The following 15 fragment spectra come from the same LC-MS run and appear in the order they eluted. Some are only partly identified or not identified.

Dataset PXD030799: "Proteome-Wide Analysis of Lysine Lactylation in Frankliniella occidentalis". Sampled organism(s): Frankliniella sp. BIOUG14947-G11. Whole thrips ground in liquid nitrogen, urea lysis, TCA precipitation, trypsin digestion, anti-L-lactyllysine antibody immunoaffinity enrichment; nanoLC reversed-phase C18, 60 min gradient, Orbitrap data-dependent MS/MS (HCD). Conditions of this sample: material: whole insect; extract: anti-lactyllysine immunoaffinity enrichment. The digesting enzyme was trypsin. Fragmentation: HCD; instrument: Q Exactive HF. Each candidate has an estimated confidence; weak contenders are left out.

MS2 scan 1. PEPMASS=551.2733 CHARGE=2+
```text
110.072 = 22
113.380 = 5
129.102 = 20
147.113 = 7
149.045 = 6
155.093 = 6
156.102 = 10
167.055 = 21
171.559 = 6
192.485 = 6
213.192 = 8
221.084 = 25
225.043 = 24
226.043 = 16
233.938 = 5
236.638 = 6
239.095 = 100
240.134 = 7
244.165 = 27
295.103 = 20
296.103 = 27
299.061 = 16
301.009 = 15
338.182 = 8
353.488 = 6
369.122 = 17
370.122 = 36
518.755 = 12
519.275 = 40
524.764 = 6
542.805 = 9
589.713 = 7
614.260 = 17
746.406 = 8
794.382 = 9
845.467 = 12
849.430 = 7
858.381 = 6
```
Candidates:
- HK(lac)EM(ox)PFPK: 40%
Labelled peaks:
147.113	y1
244.165	y2
338.182	b2
614.260	b4
858.381	b6
129.102	y1-H2O
794.382	b6-CH4SO
519.275	precursor-CH4SO 2+
110.072	imm(H)

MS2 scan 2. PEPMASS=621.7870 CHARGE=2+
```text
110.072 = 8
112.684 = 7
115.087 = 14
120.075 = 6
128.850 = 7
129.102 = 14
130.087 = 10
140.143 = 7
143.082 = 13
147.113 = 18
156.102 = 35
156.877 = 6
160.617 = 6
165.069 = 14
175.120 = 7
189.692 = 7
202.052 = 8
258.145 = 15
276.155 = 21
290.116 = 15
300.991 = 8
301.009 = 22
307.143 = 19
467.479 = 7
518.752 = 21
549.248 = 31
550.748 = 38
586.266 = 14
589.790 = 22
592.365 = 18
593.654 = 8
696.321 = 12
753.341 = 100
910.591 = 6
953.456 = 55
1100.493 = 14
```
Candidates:
- AAM(ox)K(lac)GFGTDEK: 90%
Modifications: oxidation on M3 and lactylation on K4
Elemental formula: C52H83N13O20S
Matched intensity: 68%
Bonds covered: 8 of 10
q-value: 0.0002
Residues whose order the peaks leave open: G7-D9
Labelled peaks:
147.113	y1
276.155	y2
549.248	y5
696.321	y6
753.341	y7
953.456	y8
1100.493	y9
550.748	y9 2+
586.266	y10 2+
143.082	b2
290.116	b3
129.102	y1-H2O
130.087	y1-NH3
258.145	y2-H2O
518.752	y9-CH4SO 2+
115.087	a2
589.790	precursor-CH4SO 2+

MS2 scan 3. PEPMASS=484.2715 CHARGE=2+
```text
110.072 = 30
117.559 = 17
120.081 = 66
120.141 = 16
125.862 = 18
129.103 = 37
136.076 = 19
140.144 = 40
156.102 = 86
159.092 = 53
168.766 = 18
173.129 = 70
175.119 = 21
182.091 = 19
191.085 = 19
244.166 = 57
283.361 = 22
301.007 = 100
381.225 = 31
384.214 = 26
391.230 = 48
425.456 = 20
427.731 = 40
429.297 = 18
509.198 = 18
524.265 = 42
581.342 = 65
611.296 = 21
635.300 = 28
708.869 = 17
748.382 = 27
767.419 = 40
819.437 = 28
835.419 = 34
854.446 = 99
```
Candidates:
- LSWK(lac)HPK: 75%
Labelled peaks:
244.166	y2
381.225	y3
581.342	y4
767.419	y5
384.214	y5 2+
854.446	y6
427.731	y6 2+
129.103	y1-H2O
173.129	a2
524.265	internal WK(lac)H
611.296	internal SWK(lac)H
110.072	imm(H)
159.092	imm(W)

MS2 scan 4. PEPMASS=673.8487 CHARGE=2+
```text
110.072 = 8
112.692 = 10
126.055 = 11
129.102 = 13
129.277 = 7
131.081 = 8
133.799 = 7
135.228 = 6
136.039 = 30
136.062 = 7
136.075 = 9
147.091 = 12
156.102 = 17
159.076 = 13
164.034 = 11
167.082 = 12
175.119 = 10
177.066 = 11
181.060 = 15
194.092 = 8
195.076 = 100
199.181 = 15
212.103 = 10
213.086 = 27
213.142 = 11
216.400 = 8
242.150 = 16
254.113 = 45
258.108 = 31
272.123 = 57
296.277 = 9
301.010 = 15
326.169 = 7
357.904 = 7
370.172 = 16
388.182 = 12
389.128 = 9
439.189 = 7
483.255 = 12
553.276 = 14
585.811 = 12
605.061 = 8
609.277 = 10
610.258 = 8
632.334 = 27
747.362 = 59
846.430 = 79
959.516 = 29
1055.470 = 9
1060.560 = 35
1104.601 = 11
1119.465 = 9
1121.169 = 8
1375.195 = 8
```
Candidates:
- SAQTLVDEK(lac)QR: 90%
Modifications: lactylation on K9
Elemental formula: C55H95N17O22
Matched intensity: 32%
Bonds covered: 7 of 10
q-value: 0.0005
Residues whose order the peaks leave open: S1-A2, E8-Q10
Labelled peaks:
175.119	y1
632.334	y4
747.362	y5
846.430	y6
959.516	y7
1060.560	y8
159.076	b2
388.182	b4
585.811	y9-H2O 2+
370.172	b4-H2O
483.255	b5-H2O
131.081	a2

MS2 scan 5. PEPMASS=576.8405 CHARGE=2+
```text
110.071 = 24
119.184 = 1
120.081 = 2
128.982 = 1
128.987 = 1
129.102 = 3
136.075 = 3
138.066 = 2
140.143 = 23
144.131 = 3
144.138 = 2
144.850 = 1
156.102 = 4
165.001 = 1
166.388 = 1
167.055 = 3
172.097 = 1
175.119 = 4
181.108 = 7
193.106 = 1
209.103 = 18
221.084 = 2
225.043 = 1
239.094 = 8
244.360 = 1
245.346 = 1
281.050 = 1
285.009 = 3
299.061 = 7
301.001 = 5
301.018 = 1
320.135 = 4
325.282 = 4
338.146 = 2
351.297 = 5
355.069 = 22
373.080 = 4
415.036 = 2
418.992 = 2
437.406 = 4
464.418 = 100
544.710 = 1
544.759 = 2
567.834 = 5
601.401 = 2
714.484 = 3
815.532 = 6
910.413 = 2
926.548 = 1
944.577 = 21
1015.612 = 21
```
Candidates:
- HAETIK(lac)ILR: 90%
Modifications: lactylation on K6
Elemental formula: C51H89N15O15
Matched intensity: 33%
Bonds covered: 6 of 8
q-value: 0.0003
Residues whose order the peaks leave open: K6-L8
Labelled peaks:
175.119	y1
601.401	y4
714.484	y5
815.532	y6
944.577	y7
1015.612	y8
209.103	b2
338.146	b3
320.135	b3-H2O
181.108	a2
567.834	precursor-H2O 2+
110.071	imm(H)

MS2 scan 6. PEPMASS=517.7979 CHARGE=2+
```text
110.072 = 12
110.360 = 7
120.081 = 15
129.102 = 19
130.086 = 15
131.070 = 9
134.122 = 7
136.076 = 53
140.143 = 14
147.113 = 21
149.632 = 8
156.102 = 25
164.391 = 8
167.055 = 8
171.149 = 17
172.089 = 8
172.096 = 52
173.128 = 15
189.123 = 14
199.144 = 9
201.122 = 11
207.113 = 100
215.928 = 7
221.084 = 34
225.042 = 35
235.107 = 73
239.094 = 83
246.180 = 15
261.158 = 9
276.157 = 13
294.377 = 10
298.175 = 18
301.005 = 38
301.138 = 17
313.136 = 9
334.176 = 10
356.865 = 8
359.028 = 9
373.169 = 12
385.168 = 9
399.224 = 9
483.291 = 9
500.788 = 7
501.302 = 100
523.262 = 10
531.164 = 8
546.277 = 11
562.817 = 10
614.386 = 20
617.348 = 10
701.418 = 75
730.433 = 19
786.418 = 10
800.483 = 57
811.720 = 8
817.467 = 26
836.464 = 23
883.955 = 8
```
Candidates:
- AYVSLPK(lac)GK: 80%
Labelled peaks:
147.113	y1
501.302	y4
614.386	y5
701.418	y6
800.483	y7
235.107	b2
334.176	b3
129.102	y1-H2O
130.086	y1-NH3
483.291	y4-H2O
207.113	a2
173.128	internal SL-CO
201.122	internal SL
298.175	internal PK(lac)
136.076	imm(Y)

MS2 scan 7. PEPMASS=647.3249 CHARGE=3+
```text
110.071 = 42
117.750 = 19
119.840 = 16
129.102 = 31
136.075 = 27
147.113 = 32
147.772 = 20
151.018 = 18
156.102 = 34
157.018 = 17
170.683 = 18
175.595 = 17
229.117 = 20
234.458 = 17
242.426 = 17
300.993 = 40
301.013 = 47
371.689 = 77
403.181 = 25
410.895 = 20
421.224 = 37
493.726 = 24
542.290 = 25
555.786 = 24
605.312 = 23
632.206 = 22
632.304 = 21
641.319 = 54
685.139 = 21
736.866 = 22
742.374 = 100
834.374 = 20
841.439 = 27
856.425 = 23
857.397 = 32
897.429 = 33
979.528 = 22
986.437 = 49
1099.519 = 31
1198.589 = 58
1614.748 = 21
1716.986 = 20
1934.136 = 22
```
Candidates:
- EVDRLEDELVHEK(lac)EK: 85%
Modifications: lactylation on K13
Elemental formula: C82H134N22O32
Matched intensity: 56%
Bonds covered: 8 of 14
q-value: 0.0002
Residues whose order the peaks leave open: E1-V2, D3-E6, E12-E14
Labelled peaks:
147.113	y1
605.312	y4
841.439	y6
421.224	y6 2+
542.290	y8 2+
856.425	y13 2+
229.117	b2
742.374	b6
371.689	b6 2+
857.397	b7
986.437	b8
493.726	b8 2+
1099.519	b9
1198.589	b10
897.429	b14 2+
129.102	y1-H2O
641.319	precursor-H2O 3+
110.071	imm(H)

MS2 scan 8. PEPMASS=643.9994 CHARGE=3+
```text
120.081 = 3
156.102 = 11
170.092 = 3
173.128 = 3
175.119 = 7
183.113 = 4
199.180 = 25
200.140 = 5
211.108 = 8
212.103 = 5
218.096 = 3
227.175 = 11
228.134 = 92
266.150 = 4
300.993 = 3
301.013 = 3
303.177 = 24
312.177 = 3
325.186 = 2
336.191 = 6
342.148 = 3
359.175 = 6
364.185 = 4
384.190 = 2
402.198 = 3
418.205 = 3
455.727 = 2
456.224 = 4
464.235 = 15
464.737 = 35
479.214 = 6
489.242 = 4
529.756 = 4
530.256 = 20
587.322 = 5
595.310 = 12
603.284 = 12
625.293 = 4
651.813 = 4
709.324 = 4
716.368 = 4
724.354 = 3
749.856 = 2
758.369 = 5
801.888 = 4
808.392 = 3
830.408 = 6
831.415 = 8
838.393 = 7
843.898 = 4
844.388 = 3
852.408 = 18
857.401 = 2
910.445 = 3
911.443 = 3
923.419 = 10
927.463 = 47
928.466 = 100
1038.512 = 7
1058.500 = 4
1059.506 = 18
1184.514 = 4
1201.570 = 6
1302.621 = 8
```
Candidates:
- IITSGGVTYK(lac)NEPWHR: 90%
Modifications: lactylation on K10
Elemental formula: C87H132N24O26
Matched intensity: 19%
Bonds covered: 11 of 15
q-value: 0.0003
Residues whose order the peaks leave open: G5-V7, P13-W14
Labelled peaks:
175.119	y1
312.177	y2
595.310	y4
724.354	y5
838.393	y6
1038.512	y7
1201.570	y8
1302.621	y9
651.813	y9 2+
758.369	y12 2+
801.888	y13 2+
852.408	y14 2+
227.175	b2
749.856	y12-NH3 2+
843.898	y14-NH3 2+
199.180	a2

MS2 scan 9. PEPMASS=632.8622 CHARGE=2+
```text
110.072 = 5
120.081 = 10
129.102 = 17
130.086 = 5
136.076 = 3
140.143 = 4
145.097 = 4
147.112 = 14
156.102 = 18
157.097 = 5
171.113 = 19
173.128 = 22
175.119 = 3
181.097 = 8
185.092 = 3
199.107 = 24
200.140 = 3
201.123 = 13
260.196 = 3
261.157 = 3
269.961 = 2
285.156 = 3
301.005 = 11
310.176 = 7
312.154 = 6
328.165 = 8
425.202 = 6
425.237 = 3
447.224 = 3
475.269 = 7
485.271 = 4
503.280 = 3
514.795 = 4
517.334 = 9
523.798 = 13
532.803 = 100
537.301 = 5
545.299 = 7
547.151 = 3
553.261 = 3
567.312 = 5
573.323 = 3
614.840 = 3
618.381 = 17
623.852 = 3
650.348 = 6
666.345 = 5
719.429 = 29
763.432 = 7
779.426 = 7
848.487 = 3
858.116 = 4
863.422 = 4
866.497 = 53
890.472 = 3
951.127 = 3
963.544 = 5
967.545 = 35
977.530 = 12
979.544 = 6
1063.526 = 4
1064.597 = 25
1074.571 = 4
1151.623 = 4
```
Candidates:
- LSPTFTTGK(lac)IK: 90%
Modifications: lactylation on K9
Elemental formula: C58H97N13O18
Matched intensity: 70%
Bonds covered: 9 of 10
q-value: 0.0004
Residues whose order the peaks leave open: G8-K9
Labelled peaks:
147.112	y1
260.196	y2
517.334	y4
618.381	y5
719.429	y6
866.497	y7
967.545	y8
1064.597	y9
532.803	y9 2+
1151.623	y10
201.123	b2
129.102	y1-H2O
130.086	y1-NH3
848.487	y7-H2O
425.237	y7-NH3 2+
475.269	y8-H2O 2+
523.798	y9-H2O 2+
567.312	y10-H2O 2+
173.128	a2
623.852	precursor-H2O 2+
157.097	internal SP-CO
171.113	internal PT-CO
181.097	internal PT-H2O
185.092	internal SP
199.107	internal PT
447.224	internal PTFT
120.081	imm(F)

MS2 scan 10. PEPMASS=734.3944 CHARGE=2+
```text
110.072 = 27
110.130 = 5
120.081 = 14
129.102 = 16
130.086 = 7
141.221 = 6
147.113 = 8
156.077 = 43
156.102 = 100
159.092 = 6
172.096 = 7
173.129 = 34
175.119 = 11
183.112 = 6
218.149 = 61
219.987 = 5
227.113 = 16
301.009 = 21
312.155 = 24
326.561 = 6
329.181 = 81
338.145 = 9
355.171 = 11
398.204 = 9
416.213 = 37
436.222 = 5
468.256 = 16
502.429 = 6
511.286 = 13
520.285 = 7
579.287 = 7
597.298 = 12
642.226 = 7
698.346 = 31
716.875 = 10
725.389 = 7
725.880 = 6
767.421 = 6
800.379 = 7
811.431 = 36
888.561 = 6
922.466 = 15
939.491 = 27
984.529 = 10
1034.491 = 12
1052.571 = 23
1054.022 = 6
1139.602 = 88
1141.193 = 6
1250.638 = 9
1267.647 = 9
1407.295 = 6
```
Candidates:
- K(lac)QSLQLTELQAH: 90%
Modifications: lactylation on K1
Elemental formula: C63H106N18O22
Matched intensity: 60%
Bonds covered: 10 of 11
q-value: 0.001
Residues whose order the peaks leave open: K1-Q2
Labelled peaks:
156.077	y1
227.113	y2
355.171	y3
468.256	y4
597.298	y5
698.346	y6
811.431	y7
939.491	y8
1052.571	y9
1139.602	y10
329.181	b2
416.213	b3
338.145	y3-NH3
579.287	y5-H2O
922.466	y8-NH3
1250.638	y11-NH3
312.155	b2-NH3
398.204	b3-H2O
511.286	b4-H2O
173.129	a1
725.389	precursor-H2O 2+
725.880	precursor-NH3 2+
110.072	imm(H)

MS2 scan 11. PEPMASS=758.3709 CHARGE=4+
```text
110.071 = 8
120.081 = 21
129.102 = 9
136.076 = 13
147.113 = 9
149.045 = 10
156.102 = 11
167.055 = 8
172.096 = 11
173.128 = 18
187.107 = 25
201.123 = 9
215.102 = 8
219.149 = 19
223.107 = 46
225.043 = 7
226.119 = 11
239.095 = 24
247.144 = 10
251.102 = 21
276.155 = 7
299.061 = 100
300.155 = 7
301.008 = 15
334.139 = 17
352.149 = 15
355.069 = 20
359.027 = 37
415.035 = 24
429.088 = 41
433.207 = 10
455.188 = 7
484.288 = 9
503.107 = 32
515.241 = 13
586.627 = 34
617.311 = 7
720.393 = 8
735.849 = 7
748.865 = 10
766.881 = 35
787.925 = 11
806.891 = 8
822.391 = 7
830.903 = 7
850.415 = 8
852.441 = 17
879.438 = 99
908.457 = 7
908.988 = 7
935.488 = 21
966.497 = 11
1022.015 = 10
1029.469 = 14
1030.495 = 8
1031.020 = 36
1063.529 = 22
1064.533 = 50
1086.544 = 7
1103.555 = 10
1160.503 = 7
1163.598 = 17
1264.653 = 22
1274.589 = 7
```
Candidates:
- FVSMYK(hib)Q(deam)GMLPQGEIFHVHNDSHLK isolated at M+1: 35%
- FVSMYK(hib)QGMLPQGEIFHVHNDSHLK isolated at M+2: 5%
A deamidated peptide is hard to tell from a heavier isotope of the unmodified one.
Labelled peaks, taking the likeliest candidate:
147.113	y1
484.288	y4
850.415	y7
1086.544	y9
617.311	y10 2+
766.881	y13 2+
830.903	y14 2+
879.438	y15 2+
586.627	y15 3+
247.144	b2
129.102	y1-H2O
822.391	y14-NH3 2+
219.149	a2
300.155	internal GEI
110.071	imm(H)
120.081	imm(F)
136.076	imm(Y)

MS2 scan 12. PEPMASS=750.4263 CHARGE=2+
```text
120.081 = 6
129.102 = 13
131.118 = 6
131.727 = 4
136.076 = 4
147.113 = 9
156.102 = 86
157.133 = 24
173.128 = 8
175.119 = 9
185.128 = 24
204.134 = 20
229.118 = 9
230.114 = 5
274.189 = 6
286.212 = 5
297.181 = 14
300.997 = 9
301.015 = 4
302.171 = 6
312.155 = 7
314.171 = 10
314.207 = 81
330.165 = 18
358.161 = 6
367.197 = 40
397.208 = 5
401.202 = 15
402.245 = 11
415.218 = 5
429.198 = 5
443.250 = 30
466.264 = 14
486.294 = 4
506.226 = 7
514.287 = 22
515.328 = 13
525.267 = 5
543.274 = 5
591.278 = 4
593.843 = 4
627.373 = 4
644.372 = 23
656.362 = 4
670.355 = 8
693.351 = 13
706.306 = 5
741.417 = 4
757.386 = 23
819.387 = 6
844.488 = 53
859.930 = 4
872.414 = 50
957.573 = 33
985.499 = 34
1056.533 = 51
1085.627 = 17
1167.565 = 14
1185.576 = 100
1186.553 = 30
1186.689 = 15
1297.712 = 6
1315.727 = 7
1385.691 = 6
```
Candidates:
- ALETQIK(lac)ELQVR: 90%
Modifications: lactylation on K7
Elemental formula: C65H114N18O22
Matched intensity: 29%
Bonds covered: 10 of 11
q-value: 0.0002
Residues whose order the peaks leave open: A1-L2
Labelled peaks:
175.119	y1
274.189	y2
402.245	y3
515.328	y4
644.372	y5
844.488	y6
957.573	y7
1085.627	y8
1186.689	y9
593.843	y9 2+
1315.727	y10
185.128	b2
314.171	b3
415.218	b4
543.274	b5
656.362	b6
1297.712	y10-H2O
397.208	b4-H2O
525.267	b5-H2O
157.133	a2
741.417	precursor-H2O 2+
443.250	internal IK(lac)E

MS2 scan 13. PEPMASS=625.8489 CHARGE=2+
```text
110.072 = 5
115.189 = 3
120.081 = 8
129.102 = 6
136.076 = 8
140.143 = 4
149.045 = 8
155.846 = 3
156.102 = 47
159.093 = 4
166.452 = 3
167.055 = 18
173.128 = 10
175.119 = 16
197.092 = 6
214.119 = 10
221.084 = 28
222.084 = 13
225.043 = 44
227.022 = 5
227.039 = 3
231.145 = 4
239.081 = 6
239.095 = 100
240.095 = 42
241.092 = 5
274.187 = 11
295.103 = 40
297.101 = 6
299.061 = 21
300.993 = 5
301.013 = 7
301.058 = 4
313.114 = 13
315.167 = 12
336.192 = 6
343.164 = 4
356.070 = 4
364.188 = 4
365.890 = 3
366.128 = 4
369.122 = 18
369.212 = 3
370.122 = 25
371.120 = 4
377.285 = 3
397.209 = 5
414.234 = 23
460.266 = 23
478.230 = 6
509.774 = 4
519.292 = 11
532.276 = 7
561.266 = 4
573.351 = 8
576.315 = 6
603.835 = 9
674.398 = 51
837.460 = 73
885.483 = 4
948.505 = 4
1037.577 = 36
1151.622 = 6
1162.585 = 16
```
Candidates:
- VNK(lac)YTIWVR: 90%
Modifications: lactylation on K3
Elemental formula: C59H91N15O15
Matched intensity: 34%
Bonds covered: 8 of 8
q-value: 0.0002
Residues whose order the peaks leave open: none
Labelled peaks:
175.119	y1
274.187	y2
460.266	y3
573.351	y4
674.398	y5
837.460	y6
1037.577	y7
519.292	y7 2+
1151.622	y8
576.315	y8 2+
214.119	b2
414.234	b3
197.092	b2-NH3
397.209	b3-NH3
478.230	internal NK(lac)Y
136.076	imm(Y)
159.093	imm(W)

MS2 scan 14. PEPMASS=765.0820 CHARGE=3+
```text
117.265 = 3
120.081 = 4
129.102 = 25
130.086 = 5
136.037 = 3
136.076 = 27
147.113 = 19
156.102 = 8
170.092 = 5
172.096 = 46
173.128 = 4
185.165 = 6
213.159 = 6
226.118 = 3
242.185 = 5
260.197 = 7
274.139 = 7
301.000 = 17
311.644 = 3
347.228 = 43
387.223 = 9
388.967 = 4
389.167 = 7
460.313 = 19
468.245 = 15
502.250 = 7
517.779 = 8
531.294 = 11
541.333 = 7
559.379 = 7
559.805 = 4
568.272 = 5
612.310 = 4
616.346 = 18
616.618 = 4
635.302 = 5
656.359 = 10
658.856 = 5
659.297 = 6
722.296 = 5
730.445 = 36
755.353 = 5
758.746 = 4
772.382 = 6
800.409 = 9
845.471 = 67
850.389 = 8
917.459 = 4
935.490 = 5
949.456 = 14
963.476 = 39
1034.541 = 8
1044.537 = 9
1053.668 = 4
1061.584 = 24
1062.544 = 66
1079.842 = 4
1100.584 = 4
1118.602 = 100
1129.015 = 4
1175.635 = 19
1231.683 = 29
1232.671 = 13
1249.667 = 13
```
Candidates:
- IKDAIDSGYVIGK(hib)DGNVISIK isolated at M+2: 90%
Modifications: hydroxyisobutyrylation on K13
Elemental formula: C102H171N25O34
Matched intensity: 48%
Bonds covered: 14 of 20
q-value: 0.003
Residues whose order the peaks leave open: I1-K2, D3-I5, S7-G8, G12-K13, G15-N16
Labelled peaks:
147.113	y1
260.197	y2
347.228	y3
460.313	y4
559.379	y5
730.445	y7
845.471	y8
242.185	b2
541.333	b5
656.359	b6
800.409	b8
963.476	b9
1062.544	b10
1175.635	b11
129.102	y1-H2O
130.086	y1-NH3
1044.537	b10-H2O
758.746	precursor-NH3 3+
185.165	internal VI-CO
213.159	internal VI
136.076	imm(Y)

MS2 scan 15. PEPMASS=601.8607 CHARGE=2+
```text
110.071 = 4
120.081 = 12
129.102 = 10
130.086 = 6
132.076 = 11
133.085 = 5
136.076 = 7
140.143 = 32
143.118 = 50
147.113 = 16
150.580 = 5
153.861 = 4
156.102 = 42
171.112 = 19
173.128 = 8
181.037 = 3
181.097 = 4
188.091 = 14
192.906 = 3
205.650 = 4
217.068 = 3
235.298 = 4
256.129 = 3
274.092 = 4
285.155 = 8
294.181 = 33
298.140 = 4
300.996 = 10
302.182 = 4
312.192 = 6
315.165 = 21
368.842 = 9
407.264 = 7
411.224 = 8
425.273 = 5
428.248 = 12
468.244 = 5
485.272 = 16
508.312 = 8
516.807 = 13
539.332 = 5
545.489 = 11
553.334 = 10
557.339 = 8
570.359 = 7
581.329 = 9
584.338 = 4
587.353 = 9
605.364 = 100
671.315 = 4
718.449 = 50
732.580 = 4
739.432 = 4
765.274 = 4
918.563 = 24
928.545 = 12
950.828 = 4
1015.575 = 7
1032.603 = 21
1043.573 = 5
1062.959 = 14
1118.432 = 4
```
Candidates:
- GLNK(lac)LPTIFK: 90%
Modifications: lactylation on K4
Elemental formula: C57H95N13O15
Matched intensity: 61%
Bonds covered: 8 of 9
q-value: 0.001
Residues whose order the peaks leave open: G1-L2
Labelled peaks:
147.113	y1
294.181	y2
407.264	y3
508.312	y4
605.364	y5
718.449	y6
918.563	y7
1032.603	y8
516.807	y8 2+
171.112	b2
285.155	b3
485.272	b4
129.102	y1-H2O
130.086	y1-NH3
587.353	y5-H2O
1015.575	y8-NH3
468.244	b4-NH3
581.329	b5-NH3
143.118	a2
312.192	internal LPT
315.165	internal NK(lac)
425.273	internal LPTI
428.248	internal LNK(lac)
120.081	imm(F)